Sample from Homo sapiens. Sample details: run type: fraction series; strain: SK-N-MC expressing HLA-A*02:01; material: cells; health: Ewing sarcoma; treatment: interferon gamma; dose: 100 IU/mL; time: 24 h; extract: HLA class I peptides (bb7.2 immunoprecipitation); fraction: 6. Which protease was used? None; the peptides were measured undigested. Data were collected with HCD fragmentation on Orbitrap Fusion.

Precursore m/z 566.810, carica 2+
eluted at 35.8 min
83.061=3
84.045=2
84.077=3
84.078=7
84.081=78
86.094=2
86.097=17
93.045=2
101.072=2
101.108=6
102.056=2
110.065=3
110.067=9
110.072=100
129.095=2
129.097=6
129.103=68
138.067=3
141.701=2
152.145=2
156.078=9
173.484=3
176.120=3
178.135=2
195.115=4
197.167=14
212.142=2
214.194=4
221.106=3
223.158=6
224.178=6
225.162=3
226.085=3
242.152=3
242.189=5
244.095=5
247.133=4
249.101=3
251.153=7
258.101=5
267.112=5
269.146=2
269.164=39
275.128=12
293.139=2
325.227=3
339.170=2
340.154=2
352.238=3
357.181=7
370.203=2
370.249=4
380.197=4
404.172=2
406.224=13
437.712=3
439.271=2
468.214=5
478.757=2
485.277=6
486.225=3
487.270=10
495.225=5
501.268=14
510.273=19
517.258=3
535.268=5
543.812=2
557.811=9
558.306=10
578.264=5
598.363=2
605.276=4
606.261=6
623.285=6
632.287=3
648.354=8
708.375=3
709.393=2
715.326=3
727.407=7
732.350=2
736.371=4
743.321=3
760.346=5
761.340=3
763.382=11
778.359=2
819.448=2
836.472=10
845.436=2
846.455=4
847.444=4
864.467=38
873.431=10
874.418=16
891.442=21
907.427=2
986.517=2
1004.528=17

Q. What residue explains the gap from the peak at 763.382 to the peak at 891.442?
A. The match is glutamine (Q): gap 128.060, residue mass 128.059.

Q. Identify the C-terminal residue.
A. Residue: leucine or isoleucine (L/I).

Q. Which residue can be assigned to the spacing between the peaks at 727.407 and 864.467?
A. Observed difference: 137.060. Matching residue: histidine (H). Residue mass: 137.059.

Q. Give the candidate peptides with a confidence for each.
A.
#1 KIQDLEHHL: high, 99%

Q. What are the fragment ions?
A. y2 269.164, y3 406.224, y4 535.268, y5 648.354, y6 763.382, y7 891.442, y8 1004.528, b2 242.189, b3 370.249, b4 485.277, b5 598.363, b6 727.407, b7 864.467, b8^2 501.268, y2-H2O 251.153, y4-H2O 517.258, y7-H2O 873.431, y7-NH3 874.418, y7-NH3^2 437.712, y8-H2O 986.517, b2-H2O 224.178, b2-NH3 225.162, b3-H2O 352.238, b6-H2O 709.393, b7-H2O 846.455, b7-NH3 847.444, a1 101.108, a2 214.194, a7 836.472, parent-H2O^2 557.811, parent-NH3^2 558.306, internal IQ 242.152, internal QD 244.095, internal HH-CO 247.133, internal EH-H2O 249.101, internal EH 267.112, internal HH 275.128, internal IQD 357.181, internal LEH 380.197, internal EHH 404.172, internal QDLE 486.225, internal DLEH 495.225, imm(E-H2O) 84.045, imm(K-NH3) 84.081, imm(L/I) 86.097, imm(Q) 101.072, imm(E) 102.056, imm(H) 110.072